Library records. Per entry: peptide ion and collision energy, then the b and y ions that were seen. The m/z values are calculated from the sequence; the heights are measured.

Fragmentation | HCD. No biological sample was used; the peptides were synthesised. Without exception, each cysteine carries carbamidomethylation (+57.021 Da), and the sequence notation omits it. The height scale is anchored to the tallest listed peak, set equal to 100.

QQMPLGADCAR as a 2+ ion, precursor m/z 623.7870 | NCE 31
175.119 3 = y1
257.124 20 = b2
388.165 9 = b3
406.187 12 = y3
430.208 29 = y8++
495.728 6 = y9++
521.214 7 = y4
592.251 6 = y5
649.272 41 = y6
762.356 14 = y7
841.387 2 = b8
859.409 100 = y8
990.450 31 = y9

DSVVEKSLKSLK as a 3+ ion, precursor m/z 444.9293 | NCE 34
147.113 61 = y1
203.066 61 = b2
260.197 25 = y2
302.135 6 = b3
338.224 1 = y6++
347.229 22 = y3
402.271 27 = y7++
466.792 28 = y8++
475.324 14 = y4
516.327 100 = y9++
565.861 39 = y10++
588.408 9 = y5
609.377 12 = y11++
675.440 34 = y6
745.373 2 = b7
803.535 22 = y7
932.578 13 = y8

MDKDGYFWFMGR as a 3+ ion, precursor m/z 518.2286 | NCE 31
175.119 8 = y1
232.140 12 = y2
255.628 5 = y4++
348.668 1 = y5++
363.181 45 = y3
375.170 2 = b3
490.197 6 = b4
510.249 100 = y4
522.218 2 = b8++
653.805 2 = y10++
696.329 50 = y5
710.281 14 = b6
843.397 9 = y6
857.350 17 = b7
1043.429 3 = b8
1178.509 4 = y9

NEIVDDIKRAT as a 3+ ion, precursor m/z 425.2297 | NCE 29
120.066 2 = y1
238.153 1 = y4++
244.093 11 = b2
294.695 40 = y5++
347.204 7 = y3
352.208 10 = y6++
357.177 3 = b3
409.722 46 = y7++
459.256 100 = y8++
475.299 18 = y4
515.798 31 = y9++
580.320 5 = y10++
588.383 7 = y5
703.410 8 = y6
818.437 19 = y7
917.505 5 = y8
927.478 2 = b8

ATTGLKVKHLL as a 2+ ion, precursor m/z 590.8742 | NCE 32
132.102 18 = y1
173.092 40 = b2
245.186 33 = y2
382.245 58 = y3
468.785 51 = b9++
504.832 51 = y9++
525.327 100 = b10++
555.356 46 = y10++
671.409 41 = b7
737.503 34 = y6
799.504 31 = b8
907.609 33 = y8
1008.656 37 = y9

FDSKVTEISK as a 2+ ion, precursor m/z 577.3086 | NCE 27
147.113 4 = y1
234.145 7 = y2
263.103 5 = b2
347.229 2 = y3
350.135 1 = b3
402.745 1 = y7++
446.261 18 = y8++
503.774 5 = y9++
577.298 100 = b5
676.388 10 = y6
804.483 3 = y7
807.388 2 = b7
891.515 5 = y8
920.472 2 = b8
1006.542 1 = y9
1007.504 2 = b9

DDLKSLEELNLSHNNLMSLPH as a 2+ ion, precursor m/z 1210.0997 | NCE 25
156.077 10 = y1
253.130 100 = y2
366.214 5 = y3
453.246 15 = y4
584.286 10 = y5
801.399 5 = b7
925.456 5 = y8
1027.497 10 = b18++
1084.039 20 = b19++
1095.073 25 = y19++
1132.565 5 = b20++
1149.547 10 = y10
1152.586 5 = y20++